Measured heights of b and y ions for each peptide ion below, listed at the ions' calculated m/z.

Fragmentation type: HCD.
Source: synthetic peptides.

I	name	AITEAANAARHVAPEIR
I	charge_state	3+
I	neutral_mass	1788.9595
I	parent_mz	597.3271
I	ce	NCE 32
175.12 (49) "y1"
185.13 (126) "b2"
286.18 (35) "b3"
288.20 (133) "y2"
415.22 (10) "b4"
489.29 (12) "y8++"
514.30 (41) "y4"
524.80 (20) "y9++"
553.79 (24) "b11++"
560.32 (38) "y10++"
585.34 (71) "y5"
603.32 (6) "b12++"
617.34 (89) "y11++"
652.86 (192) "y12++"
684.40 (17) "y6"
688.38 (363) "y13++"
752.90 (289) "y14++"
803.43 (999) "y15++"
808.43 (17) "b16++"
821.46 (24) "y7"
859.97 (12) "y16++"
969.51 (5) "b10"
$$$$

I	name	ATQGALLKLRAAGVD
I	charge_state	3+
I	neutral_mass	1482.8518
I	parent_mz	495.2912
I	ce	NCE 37
134.04 (960) "y1"
173.09 (533) "b2"
233.11 (129) "y2"
290.13 (26) "y3"
358.17 (107) "b4"
361.17 (19) "y4"
392.24 (20) "b8++"
415.25 (140) "y8++"
429.21 (28) "b5"
471.79 (149) "y9++"
526.83 (40) "b10++"
528.33 (113) "y10++"
562.35 (21) "b11++"
563.85 (60) "y11++"
588.31 (326) "y6"
592.36 (381) "y12++"
626.38 (142) "b13++"
656.39 (175) "y13++"
701.39 (869) "y7"
706.91 (92) "y14++"
829.49 (999) "y8"
942.57 (678) "y9"
1055.66 (256) "y10"
1126.69 (89) "y11"
1183.72 (181) "y12"
1251.75 (21) "b13"
$$$$

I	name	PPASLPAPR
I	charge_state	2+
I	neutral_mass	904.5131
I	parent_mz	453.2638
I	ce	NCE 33
175.12 (56) "y1"
195.11 (68) "b2"
220.63 (31) "y4++"
266.15 (56) "b3"
272.17 (50) "y2"
343.21 (22) "y3"
353.18 (49) "b4"
404.74 (788) "y8++"
440.26 (884) "y4"
466.27 (66) "b5"
553.35 (112) "y5"
634.36 (42) "b7"
640.38 (534) "y6"
711.41 (563) "y7"
808.47 (999) "y8"
$$$$

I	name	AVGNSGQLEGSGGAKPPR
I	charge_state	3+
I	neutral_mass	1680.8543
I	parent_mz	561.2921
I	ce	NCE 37
171.11 (418) "b2"
175.12 (127) "y1"
228.13 (77) "b3"
249.16 (8) "y4++"
272.17 (98) "y2"
284.68 (3) "y5++"
313.19 (21) "y6++"
341.70 (64) "y7++"
342.18 (9) "b4"
369.22 (999) "y3"
385.22 (62) "y8++"
413.73 (243) "y9++"
429.21 (31) "b5"
478.25 (252) "y10++"
486.23 (8) "b6"
497.32 (127) "y4"
534.79 (357) "y11++"
568.36 (54) "y5"
598.82 (49) "y12++"
614.29 (9) "b7"
625.38 (91) "y6"
627.33 (180) "y13++"
670.85 (159) "y14++"
682.40 (219) "y7"
727.37 (4) "b8"
727.87 (29) "y15++"
756.38 (165) "y16++"
769.43 (149) "y8"
826.45 (639) "y9"
955.50 (476) "y10"
1068.58 (267) "y11"
1196.64 (27) "y12"
1253.66 (24) "y13"
1340.69 (10) "y14"
$$$$

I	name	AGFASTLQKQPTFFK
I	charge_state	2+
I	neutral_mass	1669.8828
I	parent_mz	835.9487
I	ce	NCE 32
129.07 (16) "b2"
147.11 (201) "y1"
276.13 (566) "b3"
294.18 (380) "y2"
347.17 (189) "b4"
434.20 (41) "b5"
441.25 (212) "y3"
512.28 (23) "y8++"
516.78 (17) "b10++"
535.25 (45) "b6"
542.30 (61) "y4"
568.83 (30) "y9++"
615.83 (23) "b12++"
619.35 (51) "y10++"
639.35 (999) "y5"
648.34 (55) "b7"
662.87 (150) "y11++"
689.36 (30) "b13++"
698.39 (136) "y12++"
762.90 (24) "b14++"
767.41 (133) "y6"
771.92 (83) "y13++"
776.39 (54) "b8"
800.43 (74) "y14++"
895.50 (341) "y7"
904.49 (62) "b9"
1023.56 (275) "y8"
1032.55 (248) "b10"
1136.65 (235) "y9"
1230.65 (37) "b12"
1237.69 (177) "y10"
1324.73 (282) "y11"
1377.72 (44) "b13"
1395.76 (93) "y12"
1524.78 (31) "b14"
$$$$

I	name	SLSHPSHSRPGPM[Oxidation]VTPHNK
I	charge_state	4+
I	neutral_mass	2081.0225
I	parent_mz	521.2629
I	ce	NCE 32
147.11 (51) "y1"
201.12 (342) "b2"
248.14 (54) "y4++"
261.16 (310) "y2"
288.16 (41) "b3"
398.21 (148) "y3"
425.21 (68) "b4"
463.22 (249) "b13+++"
491.92 (101) "y13+++"
495.27 (615) "y4"
520.93 (40) "y14+++"
547.28 (94) "y10++"
553.28 (302) "y15+++"
572.29 (185) "b11++"
596.32 (129) "y5"
598.97 (159) "y16+++"
627.98 (640) "y17+++"
665.67 (104) "y18+++"
668.84 (180) "y12++"
694.33 (320) "b13++"
695.38 (105) "y6"
737.37 (101) "y13++"
743.86 (102) "b14++"
780.89 (120) "y14++"
829.41 (999) "y15++"
$$$$

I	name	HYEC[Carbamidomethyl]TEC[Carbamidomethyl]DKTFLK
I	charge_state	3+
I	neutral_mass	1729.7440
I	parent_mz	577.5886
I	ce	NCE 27
147.11 (999) "y1"
260.20 (470) "y2"
301.13 (419) "b2"
318.71 (274) "y5++"
376.22 (223) "y6++"
456.24 (317) "y7++"
520.76 (180) "y8++"
571.28 (465) "y9++"
590.20 (332) "b4"
662.75 (278) "b10++"
691.25 (243) "b5"
715.82 (443) "y11++"
736.28 (250) "b11++"
792.83 (352) "b12++"
797.35 (944) "y12++"
820.29 (324) "b6"
911.47 (560) "y7"
1095.35 (318) "b8"
$$$$

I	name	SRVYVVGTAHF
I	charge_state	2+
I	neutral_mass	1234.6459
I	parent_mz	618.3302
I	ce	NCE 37
166.09 (529) "y1"
244.14 (124) "b2"
303.15 (796) "y2"
374.18 (83) "y3"
506.27 (67) "b4"
532.25 (79) "y5"
605.34 (290) "b5"
631.32 (72) "y6"
704.41 (224) "b6"
761.43 (264) "b7"
862.48 (615) "b8"
933.52 (999) "b9"
$$$$

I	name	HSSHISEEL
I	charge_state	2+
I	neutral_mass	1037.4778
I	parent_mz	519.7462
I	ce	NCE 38
132.10 (310) "y1"
225.10 (543) "b2"
261.14 (54) "y2"
281.64 (202) "b5++"
312.13 (283) "b3"
325.16 (490) "b6++"
389.68 (211) "b7++"
390.19 (83) "y3"
449.19 (999) "b4"
454.20 (87) "b8++"
562.27 (203) "b5"
649.31 (74) "b6"
778.35 (87) "b7"
901.43 (19) "y8"
907.39 (44) "b8"
$$$$

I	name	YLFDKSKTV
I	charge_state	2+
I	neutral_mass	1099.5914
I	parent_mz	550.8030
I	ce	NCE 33
118.09 (80) "y1"
219.13 (300) "y2"
277.15 (621) "b2"
339.20 (19) "y6++"
347.23 (134) "y3"
412.73 (264) "y7++"
424.22 (33) "b3"
434.26 (163) "y4"
441.74 (10) "b7++"
469.27 (190) "y8++"
492.26 (103) "b8++"
539.25 (57) "b4"
562.36 (262) "y5"
667.34 (35) "b5"
677.38 (333) "y6"
754.38 (65) "b6"
824.45 (999) "y7"
882.47 (92) "b7"
937.54 (148) "y8"
983.52 (19) "b8"
$$$$

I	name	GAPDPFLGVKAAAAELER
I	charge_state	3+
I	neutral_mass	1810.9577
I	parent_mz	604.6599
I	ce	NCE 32
129.07 (67) "b2"
175.12 (47) "y1"
226.12 (5) "b3"
273.65 (1) "y4++"
304.16 (12) "y2"
309.17 (5) "y5++"
341.15 (3) "b4"
344.68 (4) "y6++"
380.20 (1) "y7++"
415.72 (1) "y8++"
417.25 (50) "y3"
479.77 (50) "y9++"
527.29 (3) "b11++"
529.30 (9) "y10++"
546.29 (49) "y4"
557.81 (75) "y11++"
614.36 (155) "y12++"
617.33 (90) "y5"
687.89 (107) "y13++"
688.36 (164) "y6"
736.42 (999) "y14++"
759.40 (134) "y7"
793.93 (155) "y15++"
830.44 (178) "y8"
842.46 (129) "y16++"
958.53 (97) "y9"
1053.57 (1) "b11"
1057.60 (19) "y10"
1114.62 (72) "y11"
1227.71 (22) "y12"
1374.77 (4) "y13"
1471.83 (2) "y14"
$$$$

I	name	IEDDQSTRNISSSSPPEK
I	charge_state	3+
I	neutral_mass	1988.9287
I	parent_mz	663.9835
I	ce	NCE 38
147.11 (121) "y1"
243.13 (195) "b2"
276.16 (43) "y2"
373.21 (348) "y3"
470.26 (999) "y4"
530.24 (25) "b9++"
557.29 (92) "y5"
644.33 (47) "y6"
651.84 (19) "y12++"
695.35 (42) "y13++"
731.36 (51) "y7"
759.38 (99) "y14++"
816.89 (57) "y15++"
818.39 (111) "y8"
874.41 (113) "y16++"
931.47 (21) "y9"
938.93 (98) "y17++"
945.43 (18) "b8"
1059.47 (88) "b9"
$$$$